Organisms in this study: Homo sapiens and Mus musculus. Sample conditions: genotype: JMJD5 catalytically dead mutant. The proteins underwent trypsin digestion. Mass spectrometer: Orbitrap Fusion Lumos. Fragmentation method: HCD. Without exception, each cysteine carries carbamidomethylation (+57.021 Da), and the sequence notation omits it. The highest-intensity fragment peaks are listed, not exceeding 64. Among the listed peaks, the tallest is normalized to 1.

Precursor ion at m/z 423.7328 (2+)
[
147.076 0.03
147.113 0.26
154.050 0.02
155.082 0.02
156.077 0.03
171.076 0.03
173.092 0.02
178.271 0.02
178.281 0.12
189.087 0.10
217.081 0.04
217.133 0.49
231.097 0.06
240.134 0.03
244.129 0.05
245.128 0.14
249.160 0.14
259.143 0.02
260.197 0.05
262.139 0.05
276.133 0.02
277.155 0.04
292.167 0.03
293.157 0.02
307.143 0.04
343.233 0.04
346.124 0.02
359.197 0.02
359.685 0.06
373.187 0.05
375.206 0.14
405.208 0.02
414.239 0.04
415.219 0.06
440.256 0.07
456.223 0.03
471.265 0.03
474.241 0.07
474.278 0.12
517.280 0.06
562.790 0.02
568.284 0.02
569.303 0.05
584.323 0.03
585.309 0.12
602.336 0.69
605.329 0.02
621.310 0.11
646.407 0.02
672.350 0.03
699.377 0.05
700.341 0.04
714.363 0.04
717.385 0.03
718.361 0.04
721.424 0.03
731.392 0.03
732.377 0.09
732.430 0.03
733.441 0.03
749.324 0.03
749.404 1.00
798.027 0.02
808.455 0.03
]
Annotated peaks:
ion	m/z
y1 +K	147.113
y4 +NRG	474.278
y5 +Q	602.336
y6 +F	749.404
y6 2+	375.206
b2 +PF	245.128
b3 +Q	373.187
y5-NH3	585.309
y5-NH3 2+	293.157
y6-NH3	732.377
a2	217.133
p-NH3 2+	415.219
internal FQ	276.133
Top hit: PFQNRGK
Certainty: 0.90
Alternatives: none close
Formula: C37H59N13O10 | Calculated monoisotopic mass: 845.4508 Da | Matched intensity: 60% | Cleavages seen: 4 of 6 | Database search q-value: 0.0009 | Neutral mass: 845.451 Da | Cleavage: one end was not made by the enzyme | Order taken from the database: N4-G6